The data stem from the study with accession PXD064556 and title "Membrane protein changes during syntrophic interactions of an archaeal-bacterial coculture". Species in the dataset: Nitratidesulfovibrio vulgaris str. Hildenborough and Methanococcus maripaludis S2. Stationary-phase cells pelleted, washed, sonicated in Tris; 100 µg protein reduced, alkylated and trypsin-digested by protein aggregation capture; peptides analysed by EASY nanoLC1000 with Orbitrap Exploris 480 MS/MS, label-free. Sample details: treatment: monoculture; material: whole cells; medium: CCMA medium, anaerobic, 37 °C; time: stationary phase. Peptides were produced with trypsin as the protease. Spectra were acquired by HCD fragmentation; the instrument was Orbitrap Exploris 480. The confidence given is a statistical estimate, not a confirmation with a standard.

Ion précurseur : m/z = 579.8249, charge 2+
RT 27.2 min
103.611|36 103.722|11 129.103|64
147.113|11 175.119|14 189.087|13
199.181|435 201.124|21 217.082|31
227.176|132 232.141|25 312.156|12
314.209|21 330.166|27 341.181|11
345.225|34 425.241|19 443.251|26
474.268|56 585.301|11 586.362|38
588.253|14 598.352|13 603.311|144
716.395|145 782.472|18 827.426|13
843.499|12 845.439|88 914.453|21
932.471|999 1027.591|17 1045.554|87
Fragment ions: y1 at 175.119 | y2 at 232.141 | y3 at 345.225 | y4 at 474.268 | y5 at 603.311 | y6 at 716.395 | y7 at 845.439 | y8 at 932.471 | y9 at 1045.554 | b2 at 227.176 | b3 at 314.209 | b4 at 443.251 | y5-H2O at 585.301 | y7-H2O at 827.426 | y8-H2O at 914.453 | b4-H2O at 425.241 | a2 at 199.181 | int SE-CO at 189.087 | int IS at 201.124 | int SE at 217.082 | int ISE-H2O at 312.156 | int ISE at 330.166
Peptide call: IISEIEEIGR, 0.99
Modifications: none
Elemental formula: C50H87N13O18
Error: +5.2 ppm
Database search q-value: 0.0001
Precursor neutral mass: 1157.635 Da
Order taken from the database: none